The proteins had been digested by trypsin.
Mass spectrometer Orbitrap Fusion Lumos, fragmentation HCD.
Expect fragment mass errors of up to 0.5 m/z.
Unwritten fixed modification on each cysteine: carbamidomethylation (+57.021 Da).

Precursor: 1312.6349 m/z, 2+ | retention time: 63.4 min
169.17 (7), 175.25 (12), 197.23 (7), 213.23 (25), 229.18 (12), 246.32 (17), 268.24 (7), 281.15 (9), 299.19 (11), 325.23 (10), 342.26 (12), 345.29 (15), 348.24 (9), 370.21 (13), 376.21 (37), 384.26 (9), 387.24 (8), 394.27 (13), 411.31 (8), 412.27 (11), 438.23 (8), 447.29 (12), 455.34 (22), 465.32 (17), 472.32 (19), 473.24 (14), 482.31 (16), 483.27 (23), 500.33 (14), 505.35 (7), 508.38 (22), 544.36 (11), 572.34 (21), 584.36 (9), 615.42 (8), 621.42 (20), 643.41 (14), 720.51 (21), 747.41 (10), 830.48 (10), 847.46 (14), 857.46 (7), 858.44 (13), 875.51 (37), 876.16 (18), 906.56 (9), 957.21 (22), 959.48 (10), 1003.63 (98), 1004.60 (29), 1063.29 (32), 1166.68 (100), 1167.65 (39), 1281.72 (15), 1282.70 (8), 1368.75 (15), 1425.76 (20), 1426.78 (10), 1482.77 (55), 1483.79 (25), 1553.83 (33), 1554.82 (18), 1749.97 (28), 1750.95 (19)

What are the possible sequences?
ASNGGLPDYPVAGGSDYPGEVLYVAR (firm, 99%)

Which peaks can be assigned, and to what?
175.25 [y1+] | 246.32 [y2+] | 345.29 [y3+] | 508.38 [y4+] | 621.42 [y5+] | 720.51 [y6+] | 906.56 [y8+] | 1003.63 [y9+] | 1166.68 [y10+] | 1281.72 [y11+] | 1368.75 [y12+] | 1425.76 [y13+] | 1482.77 [y14+] | 1553.83 [y15+] | 1749.97 [y17+] | 957.21 [y18++] | 1063.29 [y20++] | 387.24 [b5+] | 500.33 [b6+] | 229.18 [y2-NH3+] | 370.21 [b5-NH3+] | 482.31 [b6-H2O+] | 483.27 [b6-NH3+] | 857.46 [b9-H2O+] | 858.44 [b9-NH3+] | 472.32 [a6+] | 847.46 [a9+] | 875.51 [b9+ or y17++] | 1004.60 [y9+ isotope] | 1167.65 [y10+ isotope] | 1282.70 [y11+ isotope] | 1426.78 [y13+ isotope] | 1483.79 [y14+ isotope] | 1554.82 [y15+ isotope] | 1750.95 [y17+ isotope]

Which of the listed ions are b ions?
b5 and b6.

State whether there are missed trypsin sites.
No site was missed.